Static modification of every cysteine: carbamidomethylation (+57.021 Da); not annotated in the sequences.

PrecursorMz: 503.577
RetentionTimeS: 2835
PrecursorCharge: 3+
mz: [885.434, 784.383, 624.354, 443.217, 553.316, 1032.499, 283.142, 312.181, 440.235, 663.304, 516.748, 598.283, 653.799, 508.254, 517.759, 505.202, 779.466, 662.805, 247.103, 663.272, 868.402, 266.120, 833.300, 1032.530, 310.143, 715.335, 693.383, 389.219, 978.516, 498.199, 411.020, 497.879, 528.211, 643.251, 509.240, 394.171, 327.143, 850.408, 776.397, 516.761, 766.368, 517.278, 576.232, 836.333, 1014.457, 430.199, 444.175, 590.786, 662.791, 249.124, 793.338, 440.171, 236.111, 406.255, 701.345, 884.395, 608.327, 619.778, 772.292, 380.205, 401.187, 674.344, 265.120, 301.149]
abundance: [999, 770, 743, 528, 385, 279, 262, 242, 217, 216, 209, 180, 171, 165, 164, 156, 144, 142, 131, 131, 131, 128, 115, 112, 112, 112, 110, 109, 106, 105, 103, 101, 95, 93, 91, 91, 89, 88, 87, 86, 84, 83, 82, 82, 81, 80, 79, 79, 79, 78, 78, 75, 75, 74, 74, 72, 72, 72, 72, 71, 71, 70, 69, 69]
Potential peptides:
1. ALEYFTCALQHR [confident]
Modified residues: only the fixed ones | Elemental formula: C67H101N19O19S | Monoisotopic mass: 1507.7242 Da | Share of listed intensity explained: 51% | Cleavages seen: 9 of 11 | From protein: Superkiller complex protein 3 (SKIC3, Q6PGP7) | Residues: 699-710 | Taxon: Homo sapiens | Measured neutral mass: 1507.709 Da
Peaks accounted for: 312.181 y2 +HR, 440.235 y3 +Q, 553.316 y4 +L, 624.354 y5 +A, 784.383 y6 +C, 885.434 y7 +T, 443.217 y7^2, 1032.499 y8 +F, 516.761 y8^2, 598.283 y9^2 +Y, 662.805 y10^2 +E, 868.402 y7-NH3, 653.799 y10-H2O^2, 249.124 int. FT, 663.304 y10^2 M+1

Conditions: Material from Homo sapiens was analysed. Sample details: material: esophagogastric junction tissue. Proteolysis: trypsin. Instrument: autoflex.